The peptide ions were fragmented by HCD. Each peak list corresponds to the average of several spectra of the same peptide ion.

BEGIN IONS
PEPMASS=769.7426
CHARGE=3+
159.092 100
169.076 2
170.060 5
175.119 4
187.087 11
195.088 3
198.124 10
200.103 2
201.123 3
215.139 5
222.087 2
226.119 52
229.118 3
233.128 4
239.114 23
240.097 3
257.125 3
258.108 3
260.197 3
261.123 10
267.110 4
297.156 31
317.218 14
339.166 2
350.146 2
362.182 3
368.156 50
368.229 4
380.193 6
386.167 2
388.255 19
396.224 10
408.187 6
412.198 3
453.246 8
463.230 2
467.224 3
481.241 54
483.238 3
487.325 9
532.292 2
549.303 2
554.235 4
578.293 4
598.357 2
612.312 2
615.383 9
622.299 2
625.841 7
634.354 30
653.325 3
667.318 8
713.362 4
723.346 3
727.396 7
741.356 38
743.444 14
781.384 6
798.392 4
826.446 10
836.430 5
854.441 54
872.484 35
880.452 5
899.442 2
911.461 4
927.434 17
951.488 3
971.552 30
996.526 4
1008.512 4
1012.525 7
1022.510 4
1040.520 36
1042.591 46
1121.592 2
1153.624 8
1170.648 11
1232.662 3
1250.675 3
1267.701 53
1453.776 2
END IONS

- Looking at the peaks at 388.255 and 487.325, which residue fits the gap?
  The gap is 99.070, which matches valine (V), residue mass 99.068.

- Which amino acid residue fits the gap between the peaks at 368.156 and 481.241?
  The interval measures 113.085 and matches leucine or isoleucine (L/I), residue mass 113.084.

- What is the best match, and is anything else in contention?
  1. THEIPYIWPQAVEQQVAGLK - 99%

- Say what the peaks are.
  immonium W 159.09, internal-PQ-28 198.12, internal-QA 200.10, internal-VE-28 201.12, internal-PQ 226.12, internal-VE 229.12, internal-PY-28 233.13, b2 239.11, internal-EQ-18 240.10, internal-QQ 257.13, internal-EQ 258.11, y2 260.20, internal-PY 261.12, internal-HE 267.11, internal-PQA 297.16, y3 317.22, b3-18 350.15, internal-HEI-18 362.18, b3 368.16, internal-HEI 380.19, internal-EQQ 386.17, y4 388.26, internal-PQAV 396.22, internal-WPQ 412.20, a4 453.25, b4-18 463.23, b4 481.24, internal-WPQA 483.24, y5 487.33, b5 578.29, y6-17 598.36, y6 615.38, y12-17(2+) 625.84, y12(2+) 634.35, internal-PQAVEQ 653.33, a6 713.36, b6-18 723.35, y13(2+) 727.40, b6 741.36, y7 743.44, a7 826.45, b7-18 836.43, b7 854.44, y8 872.48, b16-18(2+) 951.49, y9 971.55, a8 1012.53, b8-18 1022.51, b8 1040.52, y10 1042.59, y11-17 1153.62, y11 1170.65, y12-17 1250.68, y12 1267.70, y13 1453.78